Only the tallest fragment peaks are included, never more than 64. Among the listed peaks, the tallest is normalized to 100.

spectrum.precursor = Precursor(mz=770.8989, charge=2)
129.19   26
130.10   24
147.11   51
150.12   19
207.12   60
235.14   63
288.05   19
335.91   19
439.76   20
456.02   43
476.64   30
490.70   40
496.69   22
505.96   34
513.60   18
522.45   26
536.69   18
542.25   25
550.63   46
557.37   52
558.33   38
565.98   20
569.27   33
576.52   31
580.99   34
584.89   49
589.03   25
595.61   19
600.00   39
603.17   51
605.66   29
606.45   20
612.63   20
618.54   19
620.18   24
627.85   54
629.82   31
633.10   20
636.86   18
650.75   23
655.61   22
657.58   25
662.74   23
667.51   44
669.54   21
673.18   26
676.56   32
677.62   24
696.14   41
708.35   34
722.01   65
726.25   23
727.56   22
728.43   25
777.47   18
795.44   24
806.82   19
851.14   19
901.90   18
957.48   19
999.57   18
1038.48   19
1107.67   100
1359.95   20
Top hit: SFTPSKS(+79.97)PAPVSKK (90%); else SFTPS(+79.97)KSPAPVSKK (10%)
The doubt is over which residue is modified.
Elemental formula: C66H110N17O23P
Precursor error: +8.7 ppm
Explained intensity: 27%
Backbone bonds with an ion: 4 of 13
Taxon: Saccharomyces cerevisiae
Peak assignments, assuming the first:
- 129.19: y1-H2O
- 147.11: y1
- 207.12: a2
- 235.14: b2
- 505.96: y10-H3PO4++
- 584.89: b12-H3PO4++
- 722.01: parent-H3PO4++
- 726.25: y7
- 727.56: y13++
- 795.44: y8-H3PO4
- 1107.67: y11-H3PO4

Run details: Taxon: Saccharomyces cerevisiae. Proteins reduced/alkylated (TCEP, iodoacetamide), digested with LysC then trypsin, C18 desalted, phosphopeptides enriched with Ti(IV)-IMAC (flow-through kept for total protein); label-free LC-MS/MS on Orbitrap Fusion Lumos. The digest was prepared with trypsin. Run on Orbitrap Fusion Lumos. Fragments were measured at unit resolution, so match them within 0.5 m/z.